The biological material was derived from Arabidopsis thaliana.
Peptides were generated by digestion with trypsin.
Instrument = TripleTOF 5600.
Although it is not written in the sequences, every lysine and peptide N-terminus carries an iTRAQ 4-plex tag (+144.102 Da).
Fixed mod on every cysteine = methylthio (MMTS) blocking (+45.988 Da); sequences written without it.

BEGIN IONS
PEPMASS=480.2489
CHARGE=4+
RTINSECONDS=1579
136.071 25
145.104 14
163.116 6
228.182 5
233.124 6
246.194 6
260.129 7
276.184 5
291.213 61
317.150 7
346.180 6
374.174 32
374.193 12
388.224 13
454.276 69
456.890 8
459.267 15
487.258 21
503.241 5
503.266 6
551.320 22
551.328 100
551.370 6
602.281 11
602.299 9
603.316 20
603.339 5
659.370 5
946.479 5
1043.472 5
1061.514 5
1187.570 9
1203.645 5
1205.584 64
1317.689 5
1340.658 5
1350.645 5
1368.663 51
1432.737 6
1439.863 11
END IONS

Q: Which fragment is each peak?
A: 291.213 is y1 | 454.276 is y2 | 551.328 is y3 | 1187.570 is b9-NH3 | 1317.689 is y8 | 1350.645 is b10-NH3

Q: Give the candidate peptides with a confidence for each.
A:
1. NGGIDTDKDYPYK (prob. 99%)

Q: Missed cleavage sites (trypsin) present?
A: n = 1; after K8.

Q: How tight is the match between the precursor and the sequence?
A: The expected m/z is 480.2534, making the error -9.4 ppm.